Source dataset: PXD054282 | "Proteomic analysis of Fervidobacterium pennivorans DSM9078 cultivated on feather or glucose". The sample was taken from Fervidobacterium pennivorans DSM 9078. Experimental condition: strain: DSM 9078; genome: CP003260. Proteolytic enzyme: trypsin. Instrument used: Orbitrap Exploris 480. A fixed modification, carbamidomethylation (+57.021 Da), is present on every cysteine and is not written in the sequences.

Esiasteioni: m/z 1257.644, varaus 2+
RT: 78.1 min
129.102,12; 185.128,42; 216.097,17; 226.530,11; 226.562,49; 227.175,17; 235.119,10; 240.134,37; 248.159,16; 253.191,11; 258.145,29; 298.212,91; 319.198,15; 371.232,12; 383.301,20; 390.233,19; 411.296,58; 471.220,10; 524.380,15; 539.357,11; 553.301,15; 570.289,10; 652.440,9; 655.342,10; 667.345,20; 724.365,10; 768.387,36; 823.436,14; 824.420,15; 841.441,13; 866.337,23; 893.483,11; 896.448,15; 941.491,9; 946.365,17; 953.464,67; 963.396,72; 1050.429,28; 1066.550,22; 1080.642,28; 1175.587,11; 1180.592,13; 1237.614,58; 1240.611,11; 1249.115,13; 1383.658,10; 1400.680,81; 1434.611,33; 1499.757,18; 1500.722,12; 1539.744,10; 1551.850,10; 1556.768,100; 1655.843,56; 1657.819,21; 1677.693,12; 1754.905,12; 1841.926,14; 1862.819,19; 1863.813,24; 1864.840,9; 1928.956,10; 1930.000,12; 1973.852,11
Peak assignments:
* 1556.768 = y15
* 1400.680 = y13
* 953.464 = y9
* 1237.614 = y12
* 1655.843 = y16
* 240.134 = b3-H2O
* 768.387 = y7
* 258.145 = b3
* 1066.550 = y10
* 667.345 = y6
* 390.233 = y4
* 1499.757 = y14
* 227.175 = int II
* 216.097 = int NT
* 248.159 = y2
* 896.448 = y8
* 553.301 = y5
* 319.198 = y3
* 1841.926 = y18
* 1249.115 = p-NH3++
* 841.441 = b9-H2O
* 1180.592 = y11
* 1754.905 = y17
* 371.232 = b4
* 129.102 = y1-H2O
* 1383.658 = y13-NH3
* 1928.956 = y19
* 1539.744 = y15-NH3
* 655.342 = b7-H2O
* 941.491 = b10-NH3
Top hit: GSIINTSSVVGVYGNIGQTNYAATK
Chance of being right: 99%
Matched intensity: 51%
Bonds covered: 20 of 24
From protein: Ketoreductase domain-containing protein (Ferpe_0221, H9UA29)
Organism: Fervidobacterium pennivorans
Neutral mass: 2513.273 Da